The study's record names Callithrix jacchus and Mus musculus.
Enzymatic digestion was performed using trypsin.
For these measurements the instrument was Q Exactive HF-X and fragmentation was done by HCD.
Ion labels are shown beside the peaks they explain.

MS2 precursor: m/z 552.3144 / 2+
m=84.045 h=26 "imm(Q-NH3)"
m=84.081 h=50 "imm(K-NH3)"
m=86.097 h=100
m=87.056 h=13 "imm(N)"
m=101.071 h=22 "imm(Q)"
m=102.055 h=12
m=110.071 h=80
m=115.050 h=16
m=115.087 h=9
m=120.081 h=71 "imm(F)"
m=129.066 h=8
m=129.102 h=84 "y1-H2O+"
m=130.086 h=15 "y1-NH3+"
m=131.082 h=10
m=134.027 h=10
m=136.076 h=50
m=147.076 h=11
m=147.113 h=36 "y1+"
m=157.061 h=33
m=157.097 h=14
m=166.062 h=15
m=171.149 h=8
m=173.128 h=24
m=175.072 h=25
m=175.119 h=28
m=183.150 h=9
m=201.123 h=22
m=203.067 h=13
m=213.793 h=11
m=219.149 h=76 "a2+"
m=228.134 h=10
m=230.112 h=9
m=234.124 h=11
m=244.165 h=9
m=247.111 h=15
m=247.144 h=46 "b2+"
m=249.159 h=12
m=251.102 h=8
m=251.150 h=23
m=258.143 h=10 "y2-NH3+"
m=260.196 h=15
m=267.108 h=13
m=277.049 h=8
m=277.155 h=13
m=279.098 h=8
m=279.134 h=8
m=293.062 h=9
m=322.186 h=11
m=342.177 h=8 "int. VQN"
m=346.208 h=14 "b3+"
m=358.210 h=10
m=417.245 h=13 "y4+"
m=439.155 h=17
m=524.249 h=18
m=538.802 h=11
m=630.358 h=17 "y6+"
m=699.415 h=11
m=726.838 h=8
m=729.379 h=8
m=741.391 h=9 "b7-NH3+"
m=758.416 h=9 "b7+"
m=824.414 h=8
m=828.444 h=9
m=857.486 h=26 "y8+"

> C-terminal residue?
K = lysine.

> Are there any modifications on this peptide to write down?
No, there is none to report.

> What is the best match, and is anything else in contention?
#1 FVVQNVAAQK | confident, 99%

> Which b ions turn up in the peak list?
b2, b3 and b7.

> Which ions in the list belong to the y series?
y1, y4, y6 and y8.

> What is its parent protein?
Heat shock protein 105 kDa (HSPH1, F7IPT8, Callithrix jacchus), residues 464 to 473.

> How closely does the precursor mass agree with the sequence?
Calculation gives m/z 552.3140, hence an error of +0.7 ppm.